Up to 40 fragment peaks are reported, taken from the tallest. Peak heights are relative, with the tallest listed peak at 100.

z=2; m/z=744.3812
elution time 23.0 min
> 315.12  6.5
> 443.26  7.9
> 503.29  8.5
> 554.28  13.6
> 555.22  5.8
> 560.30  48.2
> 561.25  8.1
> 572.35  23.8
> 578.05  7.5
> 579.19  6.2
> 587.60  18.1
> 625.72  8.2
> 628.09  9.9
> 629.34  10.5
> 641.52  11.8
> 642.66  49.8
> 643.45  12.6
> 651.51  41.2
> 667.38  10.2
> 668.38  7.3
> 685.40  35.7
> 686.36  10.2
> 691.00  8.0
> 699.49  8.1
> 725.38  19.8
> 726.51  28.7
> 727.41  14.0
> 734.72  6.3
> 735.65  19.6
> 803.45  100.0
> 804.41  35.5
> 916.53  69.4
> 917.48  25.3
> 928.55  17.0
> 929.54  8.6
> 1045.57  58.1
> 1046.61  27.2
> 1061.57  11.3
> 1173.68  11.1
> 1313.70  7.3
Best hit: GEQKEIGWGSQIR, 99%
Formula: C64H102N20O21; Theoretical neutral mass: 1486.7528 Da; Mass error: -3.4 ppm; Share of listed intensity explained: 75%; Bond coverage: 8 of 12; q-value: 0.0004; From protein: Peptide chain release factor 2 (prfB, P28367); Position in protein: 311-323; Protein's organism: Bacillus subtilis; Observed mass: 1486.748 Da
Marked peaks:
803.45  y7
916.53  y8
1045.57  y9
560.30  y5
651.51  y11^2
685.40  b6
804.41  y7 M+1
1046.61  y9 M+1
917.48  y8 M+1
572.35  b5
725.38  b7-17
735.65  precursor-18^2
587.60  y10^2
928.55  b8
554.28  b5-18
1173.68  y10
667.38  b6-18
686.36  b6 M+1
929.54  b8 M+1
503.29  y4
561.25  y5 M+1
443.26  b4
1313.70  b12
315.12  b3

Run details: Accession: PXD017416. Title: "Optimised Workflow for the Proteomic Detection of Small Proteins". Biological source: Bacillus subtilis subsp. subtilis str. 168. Protein cleavage by trypsin. Note that fragmentation was by CID. Fragment tolerance: 0.5 m/z.